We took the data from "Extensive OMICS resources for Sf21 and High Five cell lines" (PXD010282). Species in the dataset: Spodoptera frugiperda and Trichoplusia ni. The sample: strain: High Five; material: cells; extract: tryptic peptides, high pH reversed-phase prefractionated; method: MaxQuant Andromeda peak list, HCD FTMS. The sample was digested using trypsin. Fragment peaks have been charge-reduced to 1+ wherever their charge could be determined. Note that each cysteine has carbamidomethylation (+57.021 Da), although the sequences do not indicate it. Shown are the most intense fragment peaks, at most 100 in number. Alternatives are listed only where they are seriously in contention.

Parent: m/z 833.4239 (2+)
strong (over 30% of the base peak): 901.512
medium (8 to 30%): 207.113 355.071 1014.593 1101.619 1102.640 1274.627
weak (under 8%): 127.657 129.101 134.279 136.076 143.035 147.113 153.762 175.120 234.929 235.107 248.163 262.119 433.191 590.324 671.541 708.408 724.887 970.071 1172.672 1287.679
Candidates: {"SFGSDASLPTLSASLGR": "99%"}
Monoisotopic mass: 1664.8370 Da
Share of listed intensity explained: 69%
Bonds covered: 8 of 16
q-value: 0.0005
Order taken from the database: S1-F2, G3-S4, P9-L11, S12-G16
Assignments:
175.120  y_1
207.113  a_2
235.107  b_2
590.324  y_6
901.512  y_9
1014.593  y_10
1101.619  y_11
1172.672  y_12
1287.679  y_13